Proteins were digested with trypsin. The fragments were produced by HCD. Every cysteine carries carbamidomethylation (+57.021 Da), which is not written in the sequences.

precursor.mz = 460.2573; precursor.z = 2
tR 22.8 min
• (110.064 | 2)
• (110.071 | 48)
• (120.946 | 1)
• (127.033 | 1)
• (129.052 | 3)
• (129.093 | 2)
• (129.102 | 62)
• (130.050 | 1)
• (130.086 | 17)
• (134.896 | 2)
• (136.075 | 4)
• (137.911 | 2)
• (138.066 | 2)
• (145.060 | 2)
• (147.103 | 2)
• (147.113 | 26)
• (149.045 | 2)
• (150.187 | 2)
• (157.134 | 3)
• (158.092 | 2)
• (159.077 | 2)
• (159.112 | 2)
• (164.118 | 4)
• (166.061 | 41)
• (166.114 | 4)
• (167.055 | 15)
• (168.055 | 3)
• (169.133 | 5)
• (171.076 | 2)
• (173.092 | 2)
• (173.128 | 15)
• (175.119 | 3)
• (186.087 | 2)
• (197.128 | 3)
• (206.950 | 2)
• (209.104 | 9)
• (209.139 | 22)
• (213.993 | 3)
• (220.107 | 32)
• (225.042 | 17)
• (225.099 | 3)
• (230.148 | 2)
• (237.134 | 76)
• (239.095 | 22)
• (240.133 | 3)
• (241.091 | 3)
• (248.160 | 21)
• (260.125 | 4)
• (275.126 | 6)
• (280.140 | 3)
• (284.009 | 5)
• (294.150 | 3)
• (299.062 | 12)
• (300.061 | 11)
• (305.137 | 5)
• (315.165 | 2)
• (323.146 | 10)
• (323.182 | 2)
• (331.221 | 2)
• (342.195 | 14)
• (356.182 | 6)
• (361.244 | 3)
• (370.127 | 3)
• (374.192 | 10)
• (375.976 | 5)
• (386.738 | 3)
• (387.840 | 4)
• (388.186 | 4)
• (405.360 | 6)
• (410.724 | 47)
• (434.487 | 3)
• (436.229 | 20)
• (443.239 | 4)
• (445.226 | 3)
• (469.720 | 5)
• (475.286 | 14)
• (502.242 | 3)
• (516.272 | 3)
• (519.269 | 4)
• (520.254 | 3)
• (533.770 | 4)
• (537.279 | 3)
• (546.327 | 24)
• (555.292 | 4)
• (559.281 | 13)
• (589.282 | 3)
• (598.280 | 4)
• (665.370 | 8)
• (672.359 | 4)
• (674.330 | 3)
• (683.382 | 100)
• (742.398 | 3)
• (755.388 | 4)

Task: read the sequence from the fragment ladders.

The uncharged mass of the precursor at m/z 460.2573 (2+) is 918.500 Da.

y series | from C-terminus | start H2O + H+ (19.018):
y1 147.113: +128.095 = K
y2 248.160: +101.047 = T
y3 361.244: +113.084 = L/I
y4 475.286: +114.042 = N
y5 546.327: +71.041 = A
y6 683.382: +137.055 = H
Interval from the last y ion to the full peptide (MH+): 236.13 = a gap, perhaps H + V

b ladder, starting at 1.007 for a proton, read from the N-terminus:
b2 237.134: +236.127 = a gap, perhaps H + V
b3 374.192: +137.058 = H
b4 445.226: +71.034 = A
b6 672.359: +227.133 = a gap, perhaps A + R, or L/I + N, or Q + V
Delta (MH+ - H2O - last b): 229.14 = a gap, perhaps K + T

Combined: <236.127>HANLTK. These steps give only the mass of each gap. Mass does not tell L from I, so L stands for either.

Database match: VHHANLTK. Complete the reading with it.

The gap of 236.127 is VH, calculated 236.127.
Whole peptide: calculated 918.504 Da, measured 918.500.

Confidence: firm
Ions assigned: y1 147.113, y2 248.160, y3 361.244, y4 475.286, y5 546.327, y6 683.382, y6^2+ 342.195, y7^2+ 410.724, b2 237.134, b3 374.192, b4 445.226, b5^2+ 280.140, b6 672.359, y1-H2O 129.102, y1-NH3 130.086, y2-H2O 230.148, y6-H2O 665.370, b3-H2O 356.182, b7-H2O 755.388, a2 209.139, internal AN-CO 158.092, internal AN 186.087, internal HA 209.104, internal HH 275.126, internal HAN 323.146, internal HANL 436.229, Imm-H 110.071